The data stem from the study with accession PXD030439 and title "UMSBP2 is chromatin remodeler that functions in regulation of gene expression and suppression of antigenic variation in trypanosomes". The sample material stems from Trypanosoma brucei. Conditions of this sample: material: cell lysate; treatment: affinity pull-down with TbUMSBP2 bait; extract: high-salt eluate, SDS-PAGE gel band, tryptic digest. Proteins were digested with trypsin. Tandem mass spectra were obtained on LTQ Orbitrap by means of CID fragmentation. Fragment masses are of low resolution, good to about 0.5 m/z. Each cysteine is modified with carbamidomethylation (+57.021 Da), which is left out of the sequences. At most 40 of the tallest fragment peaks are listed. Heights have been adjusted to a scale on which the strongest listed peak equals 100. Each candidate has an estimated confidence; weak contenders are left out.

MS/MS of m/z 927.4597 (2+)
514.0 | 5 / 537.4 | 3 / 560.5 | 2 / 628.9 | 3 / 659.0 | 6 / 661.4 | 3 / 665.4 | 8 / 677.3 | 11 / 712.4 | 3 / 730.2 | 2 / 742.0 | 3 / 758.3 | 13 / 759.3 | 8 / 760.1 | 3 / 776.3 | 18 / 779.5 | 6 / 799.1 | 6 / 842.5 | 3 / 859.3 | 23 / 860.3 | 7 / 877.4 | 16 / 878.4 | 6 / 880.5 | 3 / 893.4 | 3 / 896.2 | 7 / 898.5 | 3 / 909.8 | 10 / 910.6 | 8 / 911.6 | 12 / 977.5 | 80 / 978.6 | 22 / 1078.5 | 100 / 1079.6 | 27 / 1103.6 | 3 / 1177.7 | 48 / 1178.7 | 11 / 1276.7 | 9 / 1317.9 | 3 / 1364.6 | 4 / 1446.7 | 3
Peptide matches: {"VFDESVVTPTNQQYAR": "high"}
Elemental formula: C81H124N22O28
Bonds covered: 8 of 15
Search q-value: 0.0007
Source protein: Kynurenine aminotransferase, putative (Tb10.389.1810, Q389E5)
Taxon: Trypanosoma brucei
Precursor neutral mass: 1852.905 Da
Order taken from the database: V1-S5, Q13-R16
Explained peaks: 537.4 y4 | 665.4 y5 | 677.3 b6 | 758.3 b7-H2O | 759.3 b7-H2O M+1 | 776.3 b7 | 779.5 y6 | 859.3 b8-H2O | 860.3 b8-H2O M+1 | 877.4 b8 | 878.4 b8 M+1 | 880.5 y7 | 977.5 y8 | 978.6 y8 M+1 | 1078.5 y9 | 1079.6 y9 M+1 | 1177.7 y10 | 1178.7 y10 M+1 | 1276.7 y11